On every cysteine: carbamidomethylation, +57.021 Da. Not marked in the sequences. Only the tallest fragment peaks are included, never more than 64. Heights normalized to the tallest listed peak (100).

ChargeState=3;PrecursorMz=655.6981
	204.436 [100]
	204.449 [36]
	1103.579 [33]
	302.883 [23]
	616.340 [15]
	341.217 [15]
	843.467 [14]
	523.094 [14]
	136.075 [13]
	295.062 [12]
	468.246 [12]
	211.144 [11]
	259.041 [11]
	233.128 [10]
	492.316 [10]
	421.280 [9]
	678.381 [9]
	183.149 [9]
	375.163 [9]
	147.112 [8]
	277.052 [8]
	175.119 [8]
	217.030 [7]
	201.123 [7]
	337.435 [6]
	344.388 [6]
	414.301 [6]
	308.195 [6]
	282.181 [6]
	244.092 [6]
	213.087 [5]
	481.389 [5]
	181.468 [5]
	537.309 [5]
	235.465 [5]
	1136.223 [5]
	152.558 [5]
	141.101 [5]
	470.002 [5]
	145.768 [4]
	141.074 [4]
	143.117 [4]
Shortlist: {"[Delta:H(2)C(2)]-IAPLAEGALPYNLAELQR": 0.85, "something unlisted": 0.15}
Mods: an acetaldehyde adduct on the N-terminus; Intensity explained: 33%; Bonds covered: 9 of 17
Fragment matches:
	204.436 [100] unassigned
	204.449 [36] unassigned
	1103.579 [33] y9
	302.883 [23] unassigned
	616.340 [15] y5
	341.217 [15] unassigned
	843.467 [14] y7
	523.094 [14] unassigned
	136.075 [13] Imm-Y
	295.062 [12] unassigned
	468.246 [12] PLAEG internal
	211.144 [11] b2
	259.041 [11] unassigned
	233.128 [10] unassigned
	492.316 [10] b5
	421.280 [9] b4
	678.381 [9] b7
	183.149 [9] a2
	375.163 [9] PYN internal
	147.112 [8] unassigned
	277.052 [8] unassigned
	175.119 [8] y1
	217.030 [7] unassigned
	201.123 [7] unassigned
	337.435 [6] unassigned
	344.388 [6] unassigned
	414.301 [6] unassigned
	308.195 [6] b3
	282.181 [6] APL internal
	244.092 [6] unassigned
	213.087 [5] unassigned
	481.389 [5] unassigned
	181.468 [5] unassigned
	537.309 [5] unassigned
	235.465 [5] unassigned
	1136.223 [5] unassigned
	152.558 [5] unassigned
	141.101 [5] unassigned
	470.002 [5] unassigned
	145.768 [4] unassigned
	141.074 [4] unassigned
	143.117 [4] unassigned

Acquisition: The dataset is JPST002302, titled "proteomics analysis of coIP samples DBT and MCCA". Species sampled: Mus musculus. The sample: genotype: wild type; treatment: IgG control pull-down. For digestion, trypsin was used. The mass spectrometer used was Q Exactive, with HCD as the fragmentation method.